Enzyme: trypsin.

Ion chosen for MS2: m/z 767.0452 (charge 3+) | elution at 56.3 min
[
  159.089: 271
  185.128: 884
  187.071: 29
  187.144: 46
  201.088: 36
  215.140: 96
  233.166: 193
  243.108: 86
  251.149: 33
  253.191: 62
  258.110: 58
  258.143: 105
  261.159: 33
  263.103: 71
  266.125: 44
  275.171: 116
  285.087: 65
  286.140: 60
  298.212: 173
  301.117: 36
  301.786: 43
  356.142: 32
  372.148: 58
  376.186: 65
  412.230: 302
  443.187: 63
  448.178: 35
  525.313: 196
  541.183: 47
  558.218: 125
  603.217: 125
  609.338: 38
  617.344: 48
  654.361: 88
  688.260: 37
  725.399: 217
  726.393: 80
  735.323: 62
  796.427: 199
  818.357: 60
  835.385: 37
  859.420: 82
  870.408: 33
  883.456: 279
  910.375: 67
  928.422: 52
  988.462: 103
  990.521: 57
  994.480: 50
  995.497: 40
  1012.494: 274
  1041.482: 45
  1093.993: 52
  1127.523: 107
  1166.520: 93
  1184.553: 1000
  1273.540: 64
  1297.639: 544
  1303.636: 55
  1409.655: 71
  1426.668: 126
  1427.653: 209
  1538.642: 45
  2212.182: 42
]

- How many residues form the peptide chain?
  Number of residues: 21.

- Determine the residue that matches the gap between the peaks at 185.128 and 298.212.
  The gap is 113.084, which matches leucine or isoleucine (L/I), residue mass 113.084.

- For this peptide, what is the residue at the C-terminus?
  Lysine [K].

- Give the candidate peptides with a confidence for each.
  1. IAIFDANQELGDESAAELHQK: 0.99

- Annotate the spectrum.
  b2 at 185.128, int DA at 187.071, int AE at 201.088, int IF-28 at 233.166, int NQ at 243.108, int LH at 251.149, int QE at 258.110, y2-17 at 258.143, int IF at 261.159, int FD at 263.103, int HQ at 266.125, y2 at 275.171, int LGD at 286.140, b3 at 298.212, int NQE at 372.148, int IFD at 376.186, y3 at 412.230, int ANQE at 443.187, int FDAN at 448.178, y4 at 525.313, y5 at 654.361, y6 at 725.399, y7 at 796.427, y16^2 at 870.408, y8 at 883.456, y9-18 at 994.480, y9 at 1012.494, y10 at 1127.523, y11-18 at 1166.520, y11 at 1184.553, y12 at 1297.639, y13-17 at 1409.655, y13 at 1426.668

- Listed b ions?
  b2 and b3.

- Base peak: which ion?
  The peak at m/z 1184.553 is y11: the last 11 residues (GDESAAELHQK), charge 1+.

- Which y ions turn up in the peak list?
  y2, y3, y4, y5, y6, y7, y8, y9, y10, y11, y12, y13 and y16.

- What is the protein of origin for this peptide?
  D-arabinitol 2-dehydrogenase (SMACR_06320, A0A8S8ZYX7), residues 143 to 163.